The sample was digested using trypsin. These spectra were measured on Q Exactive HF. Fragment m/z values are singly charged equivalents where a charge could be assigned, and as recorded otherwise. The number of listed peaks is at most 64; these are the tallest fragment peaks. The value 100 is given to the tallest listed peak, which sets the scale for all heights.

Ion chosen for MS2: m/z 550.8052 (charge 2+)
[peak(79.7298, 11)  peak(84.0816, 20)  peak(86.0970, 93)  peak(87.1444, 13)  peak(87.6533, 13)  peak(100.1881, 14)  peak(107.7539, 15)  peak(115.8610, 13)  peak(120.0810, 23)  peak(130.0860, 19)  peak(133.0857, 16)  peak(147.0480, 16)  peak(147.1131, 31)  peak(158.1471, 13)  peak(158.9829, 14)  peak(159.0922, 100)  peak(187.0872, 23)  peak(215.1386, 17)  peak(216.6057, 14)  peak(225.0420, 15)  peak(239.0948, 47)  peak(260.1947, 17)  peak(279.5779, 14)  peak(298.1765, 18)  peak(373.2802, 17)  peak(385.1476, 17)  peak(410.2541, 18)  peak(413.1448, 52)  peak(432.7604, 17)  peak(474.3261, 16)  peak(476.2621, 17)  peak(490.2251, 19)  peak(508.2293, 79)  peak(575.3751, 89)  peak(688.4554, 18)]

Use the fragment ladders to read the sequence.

Precursor m/z 550.8052, charge 2+, neutral mass 1099.596 Da.

y series read C-terminus first; origin at water plus a proton (19.018):
y1 147.1131: +128.0953 = K
y2 260.1947: +113.0816 = L/I
y3 373.2802: +113.0855 = L/I
y4 474.3261: +101.0459 = T
y5 575.3751: +101.0490 = T
y6 688.4554: +113.0803 = L/I
Spacing between the final y ion and MH+: 412.15 = a stretch that the mass alone does not identify

Combined: [412.15 Da]LTTLLK. These steps give only the mass of each gap. Leu and Ile weigh the same, so both are written L.

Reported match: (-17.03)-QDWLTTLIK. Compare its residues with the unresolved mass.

The gap of 412.15 is (-17.03)-QDW, calculated 412.138.
Calculated mass 1099.591 Da; observed 1099.596 Da.

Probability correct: 0.99
Fragment matches:
mz,ion
84.0816,immonium K-NH3
86.0970,immonium L/I
130.0860,y1-NH3
147.1131,y1
159.0922,immonium W
215.1386,int LT
260.1947,y2
373.2802,y3
385.1476,a3
413.1448,b3
474.3261,y4
575.3751,y5
688.4554,y6